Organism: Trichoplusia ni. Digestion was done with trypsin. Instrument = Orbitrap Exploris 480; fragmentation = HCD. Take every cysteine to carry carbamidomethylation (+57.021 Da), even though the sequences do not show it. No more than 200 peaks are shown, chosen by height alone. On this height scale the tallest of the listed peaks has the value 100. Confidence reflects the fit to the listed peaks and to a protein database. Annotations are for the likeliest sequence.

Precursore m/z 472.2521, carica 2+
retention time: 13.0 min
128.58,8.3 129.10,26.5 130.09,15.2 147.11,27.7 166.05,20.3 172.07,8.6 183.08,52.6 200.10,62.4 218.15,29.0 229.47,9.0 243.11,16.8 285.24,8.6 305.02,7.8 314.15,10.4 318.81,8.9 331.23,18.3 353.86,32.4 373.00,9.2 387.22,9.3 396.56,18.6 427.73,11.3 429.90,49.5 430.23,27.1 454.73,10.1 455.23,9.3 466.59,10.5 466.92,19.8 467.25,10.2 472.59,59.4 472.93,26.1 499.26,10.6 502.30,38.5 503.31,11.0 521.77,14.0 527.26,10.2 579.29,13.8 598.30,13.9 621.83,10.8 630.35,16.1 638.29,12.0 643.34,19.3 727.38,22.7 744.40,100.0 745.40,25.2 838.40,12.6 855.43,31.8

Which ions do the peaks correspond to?
129.10 (y1-18); 130.09 (y1-17); 147.11 (y1); 172.07 (int GN); 183.08 (b2-17); 200.10 (b2); 218.15 (y2); 243.11 (int QN); 314.15 (b3); 331.23 (y3); 502.30 (y5); 630.35 (y6); 727.38 (y7-17); 744.40 (y7); 745.40 (y7 isotope); 855.43 (y8-17)

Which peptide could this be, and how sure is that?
{"AQNQGNLAK": "99%"}

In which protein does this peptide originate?
Exocyst complex component 5 (LOC113498617, A0A7E5W1L0), residues 205 to 213.

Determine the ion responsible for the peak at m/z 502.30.
Ion: y5. m/z: 502.30. Corresponds to the last 5 residues (GNLAK), charge 1+.

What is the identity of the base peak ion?
The ion at m/z 744.40 is y7, corresponding to the last 7 residues (NQGNLAK), charge 1+.

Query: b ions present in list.
b2 and b3.